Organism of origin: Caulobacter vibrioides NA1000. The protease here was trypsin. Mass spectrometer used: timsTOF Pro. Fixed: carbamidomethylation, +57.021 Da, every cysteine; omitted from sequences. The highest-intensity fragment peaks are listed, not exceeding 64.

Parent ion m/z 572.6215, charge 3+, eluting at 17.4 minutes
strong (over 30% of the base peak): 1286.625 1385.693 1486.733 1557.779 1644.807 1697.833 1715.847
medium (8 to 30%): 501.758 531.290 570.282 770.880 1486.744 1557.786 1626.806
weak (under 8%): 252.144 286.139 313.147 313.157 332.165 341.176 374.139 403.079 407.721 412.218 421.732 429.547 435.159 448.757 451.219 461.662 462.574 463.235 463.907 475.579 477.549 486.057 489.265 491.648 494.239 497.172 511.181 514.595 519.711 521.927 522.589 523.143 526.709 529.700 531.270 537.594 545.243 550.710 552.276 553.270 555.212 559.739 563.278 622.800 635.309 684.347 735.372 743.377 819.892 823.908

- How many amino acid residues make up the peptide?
  It has 15 residues.

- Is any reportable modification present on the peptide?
  No, nothing to report.

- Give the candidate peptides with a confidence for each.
  ASATVFHREADNEIR [99%]

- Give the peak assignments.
  y10 = 1286.625, y14 = 1644.807, precursor = 1715.847, y13 = 1557.779, y11 = 1385.693, y14-H2O = 1626.806, y12 = 1486.744, y4 = 531.290, y9^2 = 570.282, y13-NH3^2 = 770.880, b5-H2O = 412.218, y10-NH3^2 = 635.309, y11-H2O^2 = 684.347

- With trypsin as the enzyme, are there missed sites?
  Missed after R8; count 1.

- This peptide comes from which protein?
  Vitamin B12 receptor (CCNA_01826, A0A0H3C7I0), residues 471 to 485.

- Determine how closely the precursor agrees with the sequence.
  That is an error of +2.3 ppm, since the calculated m/z is 572.6202.